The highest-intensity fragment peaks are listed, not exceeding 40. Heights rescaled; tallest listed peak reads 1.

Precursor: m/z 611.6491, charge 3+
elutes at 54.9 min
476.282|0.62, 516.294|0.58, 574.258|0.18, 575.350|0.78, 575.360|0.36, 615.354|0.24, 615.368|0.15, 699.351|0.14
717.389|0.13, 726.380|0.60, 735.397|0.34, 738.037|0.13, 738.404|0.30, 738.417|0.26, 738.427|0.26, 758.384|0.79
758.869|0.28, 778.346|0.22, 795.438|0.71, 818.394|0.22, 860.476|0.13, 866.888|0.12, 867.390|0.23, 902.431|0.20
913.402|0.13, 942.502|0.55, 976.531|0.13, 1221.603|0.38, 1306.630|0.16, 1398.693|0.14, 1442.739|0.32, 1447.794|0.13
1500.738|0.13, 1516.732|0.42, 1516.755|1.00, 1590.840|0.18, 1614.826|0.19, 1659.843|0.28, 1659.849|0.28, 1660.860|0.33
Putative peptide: AFVPLSEM[Oxidation]FGYVTSLR
Conf.: firm, 99%
Precursor error: +4.1 ppm | Explained intensity: 39% | Protein's organism: Chryseobacterium nematophagum | Measured neutral mass: 1831.925 Da | Stretches of unproven order: A1-F2, P4-S6, E7-M8, T13-R16
Labelled peaks:
476.282|0.62 <y4>, 516.294|0.58 <?>, 574.258|0.18 <PLSEM[Oxidation] internal>, 575.350|0.78 <y5>, 575.360|0.36 <?>, 615.354|0.24 <b6>, 615.368|0.15 <?>, 699.351|0.14 <?>
717.389|0.13 <?>, 726.380|0.60 <b7-H2O>, 735.397|0.34 <?>, 738.037|0.13 <?>, 738.404|0.30 <?>, 738.417|0.26 <y6>, 738.427|0.26 <?>, 758.384|0.79 <y13 2+>
758.869|0.28 <?>, 778.346|0.22 <?>, 795.438|0.71 <y7>, 818.394|0.22 <?>, 860.476|0.13 <?>, 866.888|0.12 <?>, 867.390|0.23 <?>, 902.431|0.20 <?>
913.402|0.13 <?>, 942.502|0.55 <y8>, 976.531|0.13 <?>, 1221.603|0.38 <?>, 1306.630|0.16 <?>, 1398.693|0.14 <?>, 1442.739|0.32 <?>, 1447.794|0.13 <?>
1500.738|0.13 <?>, 1516.732|0.42 <?>, 1516.755|1.00 <?>, 1590.840|0.18 <?>, 1614.826|0.19 <y14>, 1659.843|0.28 <?>, 1659.849|0.28 <?>, 1660.860|0.33 <?>

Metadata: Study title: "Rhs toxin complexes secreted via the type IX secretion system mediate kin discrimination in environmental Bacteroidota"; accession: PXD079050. Sample from Chryseobacterium nematophagum. Sample conditions: material: culture supernatant (secreted proteins); time: overnight culture; extract: TCA precipitation. The proteins had been digested by trypsin. Instrument of acquisition: timsTOF HT.